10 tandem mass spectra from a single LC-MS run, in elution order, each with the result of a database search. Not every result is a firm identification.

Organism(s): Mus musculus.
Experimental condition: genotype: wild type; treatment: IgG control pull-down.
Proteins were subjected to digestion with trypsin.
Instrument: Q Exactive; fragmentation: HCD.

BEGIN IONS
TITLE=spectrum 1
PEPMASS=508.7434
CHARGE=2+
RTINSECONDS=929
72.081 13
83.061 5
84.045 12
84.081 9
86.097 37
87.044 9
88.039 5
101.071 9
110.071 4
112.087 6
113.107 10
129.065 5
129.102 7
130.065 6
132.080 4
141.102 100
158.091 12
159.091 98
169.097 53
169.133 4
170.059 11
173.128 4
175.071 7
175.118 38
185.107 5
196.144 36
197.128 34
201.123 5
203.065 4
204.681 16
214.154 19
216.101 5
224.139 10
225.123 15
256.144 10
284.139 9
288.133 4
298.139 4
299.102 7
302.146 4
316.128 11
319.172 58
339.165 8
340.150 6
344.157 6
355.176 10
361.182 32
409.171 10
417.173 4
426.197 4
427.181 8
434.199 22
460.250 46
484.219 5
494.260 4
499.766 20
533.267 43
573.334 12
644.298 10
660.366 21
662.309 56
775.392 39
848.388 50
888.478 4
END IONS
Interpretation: [Delta:H(2)C(2)]-AAWEVDSGR
P(correct): 85%
Monoisotopic mass: 1015.4723 Da | Protein's organism: Mus musculus | Neutral mass: 1015.472 Da | Residues whose order the peaks leave open: A1-A2, S7-G8
Labelled peaks:
- 175.12: y1 +R
- 319.17: y3 +SG
- 434.20: y4 +D
- 533.27: y5 +V
- 662.31: y6 +E
- 848.39: y7 +W
- 169.10: b2 +[Delta:H(2)C(2)]-AA
- 355.18: b3 +W
- 484.22: b4 +E
- 158.09: y1-NH3
- 302.15: y3-NH3
- 417.17: y4-NH3
- 644.30: y6-H2O
- 141.10: a2
- 175.07: int. DS-CO
- 203.07: int. DS
- 288.13: int. WE-CO
- 316.13: int. WE
- 72.08: immonium V
- 84.05: immonium E-H2O
- 88.04: immonium D
- 112.09: immonium R-NH3
- 159.09: immonium W

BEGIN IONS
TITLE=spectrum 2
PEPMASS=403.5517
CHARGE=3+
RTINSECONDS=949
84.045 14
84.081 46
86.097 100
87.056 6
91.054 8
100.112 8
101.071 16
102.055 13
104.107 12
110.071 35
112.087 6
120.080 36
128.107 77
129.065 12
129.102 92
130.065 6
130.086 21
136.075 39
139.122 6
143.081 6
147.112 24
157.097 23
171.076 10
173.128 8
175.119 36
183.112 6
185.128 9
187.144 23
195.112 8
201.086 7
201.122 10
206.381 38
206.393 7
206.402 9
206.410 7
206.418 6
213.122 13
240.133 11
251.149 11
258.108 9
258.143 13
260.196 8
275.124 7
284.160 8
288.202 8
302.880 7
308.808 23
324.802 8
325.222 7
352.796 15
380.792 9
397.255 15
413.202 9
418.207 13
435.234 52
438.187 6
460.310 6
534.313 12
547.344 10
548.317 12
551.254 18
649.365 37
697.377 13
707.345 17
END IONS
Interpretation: [Acetyl]-IGAEVYHHLK
P(correct): 70%
Neutral mass: 1207.633 Da
Labelled peaks:
- 147.11: y1 +K
- 260.20: y2 +L
- 397.26: y3 +H
- 534.31: y4 +H
- 697.38: y5 +Y
- 213.12: b2 +[Acetyl]-IG
- 284.16: b3 +A
- 413.20: b4 +E
- 129.10: y1-H2O
- 130.09: y1-NH3
- 195.11: b2-H2O
- 128.11: a1
- 185.13: a2
- 258.11: int. GAE
- 438.19: int. YHH
- 84.05: immonium E-H2O
- 84.08: immonium K-NH3
- 86.10: immonium L/I
- 102.06: immonium E
- 110.07: immonium H
- 136.08: immonium Y

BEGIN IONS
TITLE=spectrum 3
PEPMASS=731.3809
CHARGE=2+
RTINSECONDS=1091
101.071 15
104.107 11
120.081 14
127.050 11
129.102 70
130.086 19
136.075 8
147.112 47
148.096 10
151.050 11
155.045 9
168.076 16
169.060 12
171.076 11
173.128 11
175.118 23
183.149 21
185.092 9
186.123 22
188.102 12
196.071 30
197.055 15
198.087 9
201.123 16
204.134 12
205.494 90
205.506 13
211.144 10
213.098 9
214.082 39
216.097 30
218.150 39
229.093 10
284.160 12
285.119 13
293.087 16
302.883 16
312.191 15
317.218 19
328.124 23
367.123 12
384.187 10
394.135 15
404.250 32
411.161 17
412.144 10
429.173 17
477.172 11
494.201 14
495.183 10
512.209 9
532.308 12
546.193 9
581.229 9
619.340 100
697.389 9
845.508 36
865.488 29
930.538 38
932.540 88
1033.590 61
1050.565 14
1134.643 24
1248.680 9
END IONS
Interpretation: [Acetyl]-GNNTTSLLSQSVAK
P(correct): 80%
Neutral mass: 1460.747 Da
Labelled peaks:
- 147.11: y1 +K
- 218.15: y2 +A
- 317.22: y3 +V
- 404.25: y4 +S
- 532.31: y5 +Q
- 619.34: y6 +S
- 845.51: y8 +LL
- 932.54: y9 +S
- 1033.59: y10 +T
- 1134.64: y11 +T
- 1248.68: y12 +N
- 214.08: b2 +[Acetyl]-GN
- 328.12: b3 +N
- 429.17: b4 +T
- 129.10: y1-H2O
- 130.09: y1-NH3
- 201.12: y2-NH3
- 196.07: b2-H2O
- 197.06: b2-NH3
- 411.16: b4-H2O
- 412.14: b4-NH3
- 512.21: b5-H2O
- 188.10: int. NT-CO
- 198.09: int. NT-H2O
- 216.10: int. NT
- 229.09: int. NN
- 101.07: immonium Q

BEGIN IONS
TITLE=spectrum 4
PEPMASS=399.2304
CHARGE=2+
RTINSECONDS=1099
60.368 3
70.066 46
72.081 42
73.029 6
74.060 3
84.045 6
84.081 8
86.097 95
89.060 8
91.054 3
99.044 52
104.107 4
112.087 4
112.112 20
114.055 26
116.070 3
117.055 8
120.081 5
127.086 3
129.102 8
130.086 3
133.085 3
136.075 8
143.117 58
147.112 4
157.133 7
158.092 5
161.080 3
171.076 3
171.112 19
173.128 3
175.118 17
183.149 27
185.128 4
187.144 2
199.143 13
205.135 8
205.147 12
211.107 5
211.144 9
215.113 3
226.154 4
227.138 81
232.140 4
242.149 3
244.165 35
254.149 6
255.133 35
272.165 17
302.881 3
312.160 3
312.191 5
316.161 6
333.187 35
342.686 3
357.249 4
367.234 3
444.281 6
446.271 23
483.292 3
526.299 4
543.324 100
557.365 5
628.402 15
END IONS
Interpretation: [Delta:H(2)C(2)]-LDPITGR
P(correct): 80%
Neutral mass: 796.446 Da
Labelled peaks:
- 175.12: y1 +R
- 232.14: y2 +G
- 333.19: y3 +T
- 446.27: y4 +I
- 543.32: y5 +P
- 272.17: y5^2
- 255.13: b2 +[Delta:H(2)C(2)]-LD
- 158.09: y1-NH3
- 215.11: y2-NH3
- 316.16: y3-NH3
- 526.30: y5-NH3
- 112.11: a1
- 227.14: a2
- 183.15: int. PI-CO
- 211.14: int. PI
- 312.19: int. PIT
- 70.07: immonium P
- 74.06: immonium T
- 86.10: immonium L/I
- 112.09: immonium R-NH3

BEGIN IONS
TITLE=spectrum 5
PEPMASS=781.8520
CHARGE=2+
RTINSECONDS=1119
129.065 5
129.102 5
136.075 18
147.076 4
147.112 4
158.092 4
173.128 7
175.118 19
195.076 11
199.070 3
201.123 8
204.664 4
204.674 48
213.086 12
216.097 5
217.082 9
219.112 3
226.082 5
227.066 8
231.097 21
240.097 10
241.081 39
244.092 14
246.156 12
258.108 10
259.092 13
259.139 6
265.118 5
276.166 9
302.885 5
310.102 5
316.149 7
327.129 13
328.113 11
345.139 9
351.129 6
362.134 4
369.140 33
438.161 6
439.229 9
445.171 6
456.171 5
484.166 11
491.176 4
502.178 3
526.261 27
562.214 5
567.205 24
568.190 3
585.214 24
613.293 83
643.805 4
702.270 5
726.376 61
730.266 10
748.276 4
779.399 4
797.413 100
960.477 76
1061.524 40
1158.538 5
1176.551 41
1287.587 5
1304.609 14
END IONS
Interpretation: Q[Deamidated]EQDTYALSSYTR
P(correct): 98%
Formula: C66H99N17O27 | Monoisotopic mass: 1561.6896 Da | Protein's organism: Mus musculus | Neutral mass: 1561.689 Da | Residues whose order the peaks leave open: Q1-E2
Labelled peaks:
- 175.12: y1 +R
- 276.17: y2 +T
- 439.23: y3 +Y
- 526.26: y4 +S
- 613.29: y5 +S
- 726.38: y6 +L
- 797.41: y7 +A
- 960.48: y8 +Y
- 1061.52: y9 +T
- 1176.55: y10 +D
- 1304.61: y11 +Q
- 259.09: b2 +Q[Deamidated]E
- 502.18: b4 +QD
- 158.09: y1-NH3
- 259.14: y2-NH3
- 779.40: y7-H2O
- 1158.54: y10-H2O
- 1287.59: y11-NH3
- 643.81: y11-H2O^2
- 241.08: b2-H2O
- 369.14: b3-H2O
- 484.17: b4-H2O
- 585.21: b5-H2O
- 748.28: b6-H2O
- 231.10: a2
- 173.13: int. LS-CO
- 199.07: int. DT-H2O
- 201.12: int. LS
- 216.10: int. QD-CO
- 217.08: int. DT
- 240.10: int. EQ-H2O
- 244.09: int. QD
- 258.11: int. EQ
- 265.12: int. TY
- 327.13: int. QDT-H2O
- 345.14: int. QDT
- 136.08: immonium Y

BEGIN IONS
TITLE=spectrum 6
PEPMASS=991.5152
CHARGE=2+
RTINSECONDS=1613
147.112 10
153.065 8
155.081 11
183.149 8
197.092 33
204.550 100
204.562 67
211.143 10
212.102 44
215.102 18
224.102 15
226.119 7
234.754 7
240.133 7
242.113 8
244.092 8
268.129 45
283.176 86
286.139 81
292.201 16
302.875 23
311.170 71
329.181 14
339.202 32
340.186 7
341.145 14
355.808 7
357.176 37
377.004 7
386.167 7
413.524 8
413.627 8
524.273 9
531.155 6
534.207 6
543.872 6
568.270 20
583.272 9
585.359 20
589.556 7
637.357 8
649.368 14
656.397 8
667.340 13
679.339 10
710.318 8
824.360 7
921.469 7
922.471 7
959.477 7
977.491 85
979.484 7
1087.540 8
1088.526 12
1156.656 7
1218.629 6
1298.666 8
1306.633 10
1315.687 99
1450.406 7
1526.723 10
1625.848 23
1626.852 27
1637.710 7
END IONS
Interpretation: [Delta:H(2)C(2)]-TSAAPGGVPLQPQDLEFTK
P(correct): 90%
Monoisotopic mass: 1981.0157 Da | Protein's organism: Mus musculus | Neutral mass: 1981.016 Da | Residues whose order the peaks leave open: T1-S2, P5-G7, L10-Q11, P12-D14, E16-T18
Labelled peaks:
- 147.11: y1 +K
- 524.27: y4 +EFT
- 637.36: y5 +L
- 977.49: y8 +PQD
- 1218.63: y10 +LQ
- 1315.69: y11 +P
- 1625.85: y15
- 215.10: b2 +[Delta:H(2)C(2)]-TS
- 286.14: b3 +A
- 357.18: b4 +A
- 568.27: b7 +PGG
- 667.34: b8 +V
- 959.48: y8-H2O
- 1087.54: y9-H2O
- 1088.53: y9-NH3
- 1298.67: y11-NH3
- 197.09: b2-H2O
- 268.13: b3-H2O
- 329.18: a4
- 212.10: int. PGG
- 226.12: int. APG
- 240.13: int. AAP
- 311.17: int. PGGV
- 339.20: int. PLQ
- 341.15: int. PQD
- 583.27: int. PQDLE
- 679.34: int. PLQPQD
- 1626.85: y15 iso1

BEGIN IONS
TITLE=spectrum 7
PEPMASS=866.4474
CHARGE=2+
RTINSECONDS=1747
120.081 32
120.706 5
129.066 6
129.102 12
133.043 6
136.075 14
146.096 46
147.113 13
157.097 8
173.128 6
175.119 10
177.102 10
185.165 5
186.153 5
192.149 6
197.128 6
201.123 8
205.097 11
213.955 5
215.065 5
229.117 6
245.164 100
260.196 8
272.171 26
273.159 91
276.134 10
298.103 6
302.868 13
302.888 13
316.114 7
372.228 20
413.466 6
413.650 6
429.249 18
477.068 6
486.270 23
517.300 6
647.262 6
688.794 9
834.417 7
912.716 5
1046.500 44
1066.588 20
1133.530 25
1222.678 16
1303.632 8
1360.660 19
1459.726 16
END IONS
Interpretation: [Delta:H(2)C(2)]-VFVGGLSPDTSEEQIK
P(correct): 85%
Monoisotopic mass: 1730.8727 Da | Protein's organism: Mus musculus | Neutral mass: 1730.880 Da | Residues whose order the peaks leave open: V1-F2, P8-D9, T10-E12, E13-Q14
Labelled peaks:
- 147.11: y1 +K
- 260.20: y2 +I
- 517.30: y4 +EQ
- 834.42: y7 +TSE
- 1046.50: y9 +PD
- 1133.53: y10 +S
- 1303.63: y12 +GL
- 1360.66: y13 +G
- 1459.73: y14 +V
- 273.16: b2 +[Delta:H(2)C(2)]-VF
- 372.23: b3 +V
- 429.25: b4 +G
- 486.27: b5 +G
- 129.10: y1-H2O
- 245.16: a2
- 157.10: int. VG
- 173.13: int. LS-CO
- 201.12: int. LS
- 120.08: immonium F

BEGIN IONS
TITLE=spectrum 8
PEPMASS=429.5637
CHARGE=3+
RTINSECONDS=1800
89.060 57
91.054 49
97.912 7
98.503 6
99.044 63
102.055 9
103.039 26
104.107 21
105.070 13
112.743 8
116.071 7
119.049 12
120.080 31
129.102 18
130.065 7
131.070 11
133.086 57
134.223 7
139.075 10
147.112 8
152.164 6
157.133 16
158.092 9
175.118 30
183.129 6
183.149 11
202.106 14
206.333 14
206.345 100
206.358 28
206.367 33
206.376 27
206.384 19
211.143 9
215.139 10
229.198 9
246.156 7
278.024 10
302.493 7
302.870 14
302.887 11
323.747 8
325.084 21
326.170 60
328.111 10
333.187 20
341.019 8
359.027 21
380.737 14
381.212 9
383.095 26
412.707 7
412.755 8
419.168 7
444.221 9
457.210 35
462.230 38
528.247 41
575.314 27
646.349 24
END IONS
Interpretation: [Delta:H(2)C(2)]-LADMALALESAR
P(correct): 90%
Monoisotopic mass: 1285.6700 Da | Protein's organism: Mus musculus | Neutral mass: 1285.669 Da | Residues whose order the peaks leave open: L1-A2
Labelled peaks:
- 175.12: y1 +R
- 246.16: y2 +A
- 333.19: y3 +S
- 462.23: y4 +E
- 575.31: y5 +L
- 646.35: y6 +A
- 211.14: b2 +[Delta:H(2)C(2)]-LA
- 326.17: b3 +D
- 457.21: b4 +M
- 528.25: b5 +A
- 158.09: y1-NH3
- 444.22: y4-H2O
- 183.15: a2
- 102.06: immonium E

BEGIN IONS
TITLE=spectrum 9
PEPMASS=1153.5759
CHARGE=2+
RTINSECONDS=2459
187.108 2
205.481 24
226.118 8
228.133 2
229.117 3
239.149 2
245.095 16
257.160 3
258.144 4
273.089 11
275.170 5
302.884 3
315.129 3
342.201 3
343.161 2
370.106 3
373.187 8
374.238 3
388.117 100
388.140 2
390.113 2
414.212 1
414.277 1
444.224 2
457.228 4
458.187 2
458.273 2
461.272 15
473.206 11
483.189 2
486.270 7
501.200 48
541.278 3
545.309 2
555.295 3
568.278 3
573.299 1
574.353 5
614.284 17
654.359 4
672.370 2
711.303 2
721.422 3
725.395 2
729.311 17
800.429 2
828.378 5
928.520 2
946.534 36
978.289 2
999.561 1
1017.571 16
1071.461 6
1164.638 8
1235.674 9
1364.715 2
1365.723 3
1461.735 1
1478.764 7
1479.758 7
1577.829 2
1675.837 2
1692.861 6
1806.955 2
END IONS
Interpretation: [Delta:H(2)C(2)]-DMDLIDVNEAFAPQFLSVQK
P(correct): 90%
Monoisotopic mass: 2305.1300 Da | Protein's organism: Mus musculus | Neutral mass: 2305.137 Da | Residues whose order the peaks leave open: D1-M2, P13-Q14, Q19-K20
Labelled peaks:
- 275.17: y2 +QK
- 374.24: y3 +V
- 461.27: y4 +S
- 574.35: y5 +L
- 721.42: y6 +F
- 946.53: y8 +PQ
- 1017.57: y9 +A
- 1164.64: y10 +F
- 1235.67: y11 +A
- 1364.72: y12 +E
- 1478.76: y13 +N
- 1577.83: y14 +V
- 1692.86: y15 +D
- 273.09: b2 +[Delta:H(2)C(2)]-DM
- 388.12: b3 +D
- 501.20: b4 +L
- 614.28: b5 +I
- 729.31: b6 +D
- 828.38: b7 +V
- 1071.46: b9 +NE
- 257.16: y2-H2O
- 258.14: y2-NH3
- 928.52: y8-H2O
- 999.56: y9-H2O
- 1461.74: y13-NH3
- 1675.84: y15-NH3
- 370.11: b3-H2O
- 483.19: b4-H2O
- 711.30: b6-H2O
- 245.10: a2
- 473.21: a4
- 187.11: int. SV
- 226.12: int. PQ
- 228.13: int. VQ
- 229.12: int. DL
- 315.13: int. NEA
- 342.20: int. DLI
- 343.16: int. VNE
- 373.19: int. PQF
- 444.22: int. FAPQ
- 457.23: int. DLID
- 458.19: int. DVNE
- 486.27: int. PQFL
- 573.30: int. PQFLS
- 672.37: int. PQFLSV
- 1365.72: y12 iso1
- 1479.76: y13 iso1

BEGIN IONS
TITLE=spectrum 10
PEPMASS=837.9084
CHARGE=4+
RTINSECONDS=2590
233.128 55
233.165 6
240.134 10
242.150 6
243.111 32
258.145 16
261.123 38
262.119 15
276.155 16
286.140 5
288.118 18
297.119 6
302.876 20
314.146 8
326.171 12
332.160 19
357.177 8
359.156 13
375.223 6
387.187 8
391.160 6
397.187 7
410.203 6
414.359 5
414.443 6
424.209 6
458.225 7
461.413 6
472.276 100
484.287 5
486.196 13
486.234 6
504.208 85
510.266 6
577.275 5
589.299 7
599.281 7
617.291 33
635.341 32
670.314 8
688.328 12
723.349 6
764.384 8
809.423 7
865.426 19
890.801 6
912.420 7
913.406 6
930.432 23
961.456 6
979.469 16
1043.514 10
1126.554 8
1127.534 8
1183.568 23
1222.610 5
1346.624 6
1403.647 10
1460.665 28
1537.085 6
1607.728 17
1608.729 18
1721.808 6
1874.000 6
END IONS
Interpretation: [Acetyl]-AFAGDIANQLATDAVQIFGGYGFNTEYPVEK
P(correct): 90%
Formula: C153H222N36O49 | Monoisotopic mass: 3347.5986 Da | Protein's organism: Mus musculus | Neutral mass: 3347.604 Da | Residues whose order the peaks leave open: A1-F2, G4-D5, N8-Q9, A11-I17, G22-F23, E30-K31
Labelled peaks:
- 276.16: y2 +EK
- 375.22: y3 +V
- 472.28: y4 +P
- 635.34: y5 +Y
- 764.38: y6 +E
- 865.43: y7 +T
- 979.47: y8 +N
- 1183.57: y10 +GF
- 1346.62: y11 +Y
- 1403.65: y12 +G
- 1460.67: y13 +G
- 1607.73: y14 +F
- 261.12: b2 +[Acetyl]-AF
- 332.16: b3 +A
- 504.21: b5 +GD
- 617.29: b6 +I
- 688.33: b7 +A
- 930.43: b9 +NQ
- 1043.51: b10 +L
- 258.15: y2-H2O
- 424.21: y7-H2O^2
- 961.46: y8-H2O
- 243.11: b2-H2O
- 314.15: b3-H2O
- 486.20: b5-H2O
- 599.28: b6-H2O
- 670.31: b7-H2O
- 912.42: b9-H2O
- 913.41: b9-NH3
- 233.13: a2
- 589.30: a6
- 242.15: int. QL
- 262.12: int. FN
- 286.14: int. GDI
- 288.12: int. ATD
- 326.17: int. PVE
- 357.18: int. AGDI
- 359.16: int. ATDA
- 387.19: int. TDAV
- 391.16: int. FAGD
- 1608.73: y14 iso1